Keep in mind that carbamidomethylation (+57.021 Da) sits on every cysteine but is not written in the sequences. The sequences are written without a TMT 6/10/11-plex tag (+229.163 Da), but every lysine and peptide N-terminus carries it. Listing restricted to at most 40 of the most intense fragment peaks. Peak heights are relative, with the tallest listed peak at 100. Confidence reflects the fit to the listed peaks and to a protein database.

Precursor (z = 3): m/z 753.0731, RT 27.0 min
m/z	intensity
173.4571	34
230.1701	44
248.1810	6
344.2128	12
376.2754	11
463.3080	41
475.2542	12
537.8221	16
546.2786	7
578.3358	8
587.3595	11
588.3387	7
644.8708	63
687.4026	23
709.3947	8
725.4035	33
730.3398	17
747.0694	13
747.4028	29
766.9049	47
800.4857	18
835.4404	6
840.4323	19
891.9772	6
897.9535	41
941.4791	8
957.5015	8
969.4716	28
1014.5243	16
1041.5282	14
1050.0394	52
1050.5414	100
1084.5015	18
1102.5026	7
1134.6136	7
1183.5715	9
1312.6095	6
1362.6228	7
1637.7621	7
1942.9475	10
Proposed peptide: NMIKEVDEDFDSK - 99%
Formula: C90[13C]12H164N19[15N]3O32S; Monoisotopic mass: 2256.1916 Da; Intensity explained: 61%; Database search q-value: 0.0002; Residues whose order the peaks leave open: none
Identified fragments:
230.17	intact tag
344.21	b1
376.28	y1
463.31	y2
475.25	b2
537.82	b5++
578.34	y3
587.36	b6++
588.34	b3
644.87	b7++
709.39	b8++
725.40	y4
747.07	precursor-H2O+++
747.40	precursor-NH3+++
766.90	b9++
835.44	y10++
840.43	y5
891.98	y11++
897.95	b11++
941.48	b12++
957.50	y12++
969.47	y6
1084.50	y7
1183.57	y8
1312.61	y9

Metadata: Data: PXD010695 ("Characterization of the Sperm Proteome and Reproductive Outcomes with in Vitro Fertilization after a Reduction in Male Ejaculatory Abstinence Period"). The biological material was derived from Homo sapiens. Conditions of this sample: material: sperm from semen; clinical group: normal. Enzyme: trypsin. For these measurements the instrument was Orbitrap Fusion and fragmentation was done by HCD.